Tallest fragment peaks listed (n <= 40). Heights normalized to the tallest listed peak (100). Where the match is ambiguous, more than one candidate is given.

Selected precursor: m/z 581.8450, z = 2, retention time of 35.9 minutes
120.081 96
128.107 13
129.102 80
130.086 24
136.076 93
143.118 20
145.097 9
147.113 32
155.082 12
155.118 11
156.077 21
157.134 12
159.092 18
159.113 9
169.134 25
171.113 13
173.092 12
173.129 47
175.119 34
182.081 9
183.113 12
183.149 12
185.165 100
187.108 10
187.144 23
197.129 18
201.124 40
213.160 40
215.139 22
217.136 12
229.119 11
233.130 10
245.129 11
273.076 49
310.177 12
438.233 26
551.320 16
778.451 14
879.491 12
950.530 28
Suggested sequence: LVATGGIIGYAK, probability 0.99
PTMs: none
Chemical formula: C54H91N13O15
Monoisotopic mass: 1161.6758 Da
Error: -0.3 ppm
Bonds covered: 6 of 11
Species: Mus musculus
Observed mass: 1161.675 Da
Order not fixed by the main ion series: L1-V2, G5-I7, G9-A11
Ion assignments:
129.102,y1-18
130.086,y1-17
136.076,imm(Y)
147.113,y1
185.165,a2
201.124,y2-17
213.160,b2
438.233,y4
551.320,y5
778.451,y8
879.491,y9
950.530,y10

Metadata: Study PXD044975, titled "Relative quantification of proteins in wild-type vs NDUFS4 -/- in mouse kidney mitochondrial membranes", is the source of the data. Sample source (organism): Mus musculus. Sample conditions: material: kidney mitochondrial membranes; genotype: Ndufs4 knockout (-/-); health: Leigh syndrome model; time: age 4-5 weeks. Proteolysis: trypsin. The fragmentation method was HCD, and the measurements were made on Q Exactive HF.